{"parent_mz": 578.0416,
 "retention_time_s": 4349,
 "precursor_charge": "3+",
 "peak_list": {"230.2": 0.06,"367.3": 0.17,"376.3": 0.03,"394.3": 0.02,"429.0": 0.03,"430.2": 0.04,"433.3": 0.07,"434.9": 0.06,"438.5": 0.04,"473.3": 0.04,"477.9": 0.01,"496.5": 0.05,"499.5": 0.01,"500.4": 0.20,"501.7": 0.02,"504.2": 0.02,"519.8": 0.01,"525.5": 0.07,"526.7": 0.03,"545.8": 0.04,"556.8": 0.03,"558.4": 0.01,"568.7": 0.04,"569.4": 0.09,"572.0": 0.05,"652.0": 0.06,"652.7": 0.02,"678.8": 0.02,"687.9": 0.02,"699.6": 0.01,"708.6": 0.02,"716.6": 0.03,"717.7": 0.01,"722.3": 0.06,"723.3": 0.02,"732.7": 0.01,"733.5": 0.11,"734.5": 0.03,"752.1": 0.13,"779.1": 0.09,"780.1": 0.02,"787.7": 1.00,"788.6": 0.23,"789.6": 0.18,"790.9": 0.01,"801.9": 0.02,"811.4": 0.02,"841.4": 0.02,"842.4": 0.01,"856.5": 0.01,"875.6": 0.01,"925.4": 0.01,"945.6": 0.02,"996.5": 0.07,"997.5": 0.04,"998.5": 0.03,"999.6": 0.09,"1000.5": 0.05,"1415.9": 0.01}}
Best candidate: (+229.16)-AEK(+229.16)PDK(+229.16)K(+229.16) (highly likely)
Mods: a TMT 6/10/11-plex tag on the N-terminus, a TMT 6/10/11-plex tag on K3, a TMT 6/10/11-plex tag on K6 and a TMT 6/10/11-plex tag on K7
Molecular formula: C67[13C]16H142N14[15N]4O20
Monoisotopic mass: 1731.1066 Da
Precursor mass error: -2.1 ppm
Matched intensity: 56%
Bonds covered: 4 of 6
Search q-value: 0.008
Precursor neutral mass: 1731.103 Da
Residues whose order the peaks leave open: A1-E2, P4-D5
Labelled peaks:
367.3: y2++
376.3: y1
394.3: b3++
430.2: b2
473.3: y4++
500.4: b5++
652.0: y5++
733.5: y2
734.5: y2 M+1
787.7: b3
788.6: b3 M+1
945.6: y4
999.6: b5
1000.5: b5 M+1

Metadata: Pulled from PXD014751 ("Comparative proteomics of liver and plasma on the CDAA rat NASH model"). Sample organism: Rattus norvegicus. Experimental condition: strain: Han Wistar (RjHan:WI); time: 12 weeks on diet; diet: CDAA and CSAA animals mixed in one TMT plex. Protease used: trypsin. Acquisition details: instrument Orbitrap Fusion Lumos, fragmentation CID. The fragment scans are low resolution (about ±0.5 m/z).